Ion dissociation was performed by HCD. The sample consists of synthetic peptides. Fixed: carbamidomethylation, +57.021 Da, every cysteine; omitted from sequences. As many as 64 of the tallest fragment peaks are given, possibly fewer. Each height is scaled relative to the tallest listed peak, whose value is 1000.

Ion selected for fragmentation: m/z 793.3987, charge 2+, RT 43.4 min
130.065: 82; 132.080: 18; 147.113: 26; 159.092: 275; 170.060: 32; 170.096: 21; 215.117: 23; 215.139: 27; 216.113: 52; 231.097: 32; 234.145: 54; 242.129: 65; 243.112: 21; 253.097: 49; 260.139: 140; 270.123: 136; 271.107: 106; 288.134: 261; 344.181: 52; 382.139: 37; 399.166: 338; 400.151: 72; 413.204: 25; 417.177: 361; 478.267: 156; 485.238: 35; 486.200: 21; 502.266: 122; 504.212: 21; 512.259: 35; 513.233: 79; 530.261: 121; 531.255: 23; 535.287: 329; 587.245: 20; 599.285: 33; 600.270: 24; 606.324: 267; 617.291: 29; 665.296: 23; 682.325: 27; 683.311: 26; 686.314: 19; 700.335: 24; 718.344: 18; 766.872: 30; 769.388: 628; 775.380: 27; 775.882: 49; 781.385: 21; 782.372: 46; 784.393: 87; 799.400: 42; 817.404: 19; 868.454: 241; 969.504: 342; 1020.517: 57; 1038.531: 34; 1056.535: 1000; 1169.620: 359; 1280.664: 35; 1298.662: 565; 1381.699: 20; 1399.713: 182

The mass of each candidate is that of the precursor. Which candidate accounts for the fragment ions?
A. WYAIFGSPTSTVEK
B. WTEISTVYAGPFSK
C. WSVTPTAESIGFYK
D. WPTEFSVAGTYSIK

Option B. Count the b and y ions that match: 2 for A, 18 for B, 2 for C and 2 for D.

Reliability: 0.99
Annotated peaks: 147.113 [y1 +K], 234.145 [y2 +S], 478.267 [y4 +PF], 535.287 [y5 +G], 606.324 [y6 +A], 769.388 [y7 +Y], 868.454 [y8 +V], 969.504 [y9 +T], 1056.535 [y10 +S], 1169.620 [y11 +I], 1298.662 [y12 +E], 1399.713 [y13 +T], 288.134 [b2 +WT], 417.177 [b3 +E], 530.261 [b4 +I], 617.291 [b5 +S], 718.344 [b6 +T], 817.404 [b7 +V], 1038.531 [y10-H2O], 1381.699 [y13-H2O], 270.123 [b2-H2O], 399.166 [b3-H2O], 599.285 [b5-H2O], 700.335 [b6-H2O], 799.400 [b7-H2O], 260.139 [a2], 502.266 [a4], 784.393 [p-H2O^2+], 231.097 [int(TE)], 344.181 [int(TEI)], 159.092 [imm(W)]